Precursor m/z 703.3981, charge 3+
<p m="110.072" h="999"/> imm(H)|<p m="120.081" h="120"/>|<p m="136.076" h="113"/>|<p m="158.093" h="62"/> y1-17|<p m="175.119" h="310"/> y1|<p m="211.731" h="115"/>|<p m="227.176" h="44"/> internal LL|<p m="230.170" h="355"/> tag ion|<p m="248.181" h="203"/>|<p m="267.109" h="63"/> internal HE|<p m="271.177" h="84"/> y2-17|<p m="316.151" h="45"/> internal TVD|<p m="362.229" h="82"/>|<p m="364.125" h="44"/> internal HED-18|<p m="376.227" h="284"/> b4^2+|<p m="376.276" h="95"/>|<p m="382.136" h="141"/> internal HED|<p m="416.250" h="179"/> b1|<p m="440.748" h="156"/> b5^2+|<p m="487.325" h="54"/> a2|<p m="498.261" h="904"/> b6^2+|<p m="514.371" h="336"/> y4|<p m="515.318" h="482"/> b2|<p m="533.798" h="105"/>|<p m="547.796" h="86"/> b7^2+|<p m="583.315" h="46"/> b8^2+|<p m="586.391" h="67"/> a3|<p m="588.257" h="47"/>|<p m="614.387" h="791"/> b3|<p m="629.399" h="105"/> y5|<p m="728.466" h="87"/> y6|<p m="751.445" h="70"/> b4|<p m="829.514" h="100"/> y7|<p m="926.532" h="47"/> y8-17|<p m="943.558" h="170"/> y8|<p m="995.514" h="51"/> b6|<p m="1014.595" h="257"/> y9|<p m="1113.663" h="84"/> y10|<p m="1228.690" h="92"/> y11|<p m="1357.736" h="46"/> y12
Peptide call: [TMT6plex]-WVVHEDVANTVDLLLR
Confidence in the match: 0.99
Not ruled out: none in contention
Modifications: a TMT 6/10/11-plex tag on the N-terminus
Calculated mass: 2107.1629 Da
Cleavages seen: 13 of 15
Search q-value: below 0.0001
Protein match: Single-stranded nucleic acid binding R3H (Synpcc7942_0625, Q31QL2)
Protein positions: 313-328
Species: Synechococcus elongatus

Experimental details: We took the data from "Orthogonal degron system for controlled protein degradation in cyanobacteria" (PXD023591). Sampled organism(s): Synechococcus elongatus PCC 7942 = FACHB-805. Sample conditions: strain: PCC 7942; method: TMT labelling, nanoLC-MS/MS Q Exactive HF-X, HCD DDA; mixed conditions: uninduced, 2 h induced, 4 h induced degron system (3 replicates each). Proteins were subjected to digestion with trypsin.